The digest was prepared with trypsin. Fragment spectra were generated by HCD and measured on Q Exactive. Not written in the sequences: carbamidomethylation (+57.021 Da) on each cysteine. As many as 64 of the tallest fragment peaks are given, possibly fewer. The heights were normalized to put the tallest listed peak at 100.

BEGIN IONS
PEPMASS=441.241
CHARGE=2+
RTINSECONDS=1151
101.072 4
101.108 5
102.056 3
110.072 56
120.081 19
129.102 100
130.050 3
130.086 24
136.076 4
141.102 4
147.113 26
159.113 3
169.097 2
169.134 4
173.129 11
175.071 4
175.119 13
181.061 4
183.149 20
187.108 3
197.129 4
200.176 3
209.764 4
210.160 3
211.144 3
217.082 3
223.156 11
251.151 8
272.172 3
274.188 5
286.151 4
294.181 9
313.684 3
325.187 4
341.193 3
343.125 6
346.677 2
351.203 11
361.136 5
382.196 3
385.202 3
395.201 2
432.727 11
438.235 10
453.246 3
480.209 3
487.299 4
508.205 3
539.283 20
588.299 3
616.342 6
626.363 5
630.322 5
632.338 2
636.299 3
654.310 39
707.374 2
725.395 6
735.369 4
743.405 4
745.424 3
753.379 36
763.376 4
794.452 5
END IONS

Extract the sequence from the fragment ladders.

The precursor is at m/z 441.241, its charge is 2+, and its neutral mass is 880.467 Da.

y series from the C-terminal end, starting value H2O + H+ (19.018):
y1 147.113: +128.095 = K
y2 294.181: +147.068 = F
y3 351.203: +57.022 = G
y4 438.235: +87.032 = S
y5 539.283: +101.048 = T
y6 654.310: +115.027 = D
y7 753.379: +99.069 = V
Intact peptide (MH+) less the final y ion: 128.10 = K

b ladder as read from the N-terminus, with a proton (1.007) as the base:
b 588.299: +587.292 = residues left unassigned
b 735.369: +147.070 = F
Remainder from the last b ion to MH+ minus water: 128.10 = K

Result: KVDTSGFK, 880.465 Da (calculated).

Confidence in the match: 0.99
Explained peaks:
m/z 147.11: y1
m/z 294.18: y2
m/z 351.20: y3
m/z 438.24: y4
m/z 539.28: y5
m/z 654.31: y6
m/z 753.38: y7
m/z 588.30: b6
m/z 735.37: b7
m/z 129.10: y1-H2O
m/z 130.09: y1-NH3
m/z 636.30: y6-H2O
m/z 210.16: b2-H2O
m/z 211.14: b2-NH3
m/z 325.19: b3-H2O
m/z 101.11: a1
m/z 200.18: a2
m/z 707.37: a7
m/z 432.73: precursor-NH3²⁺
m/z 361.14: int(DTSG)
m/z 120.08: immonium F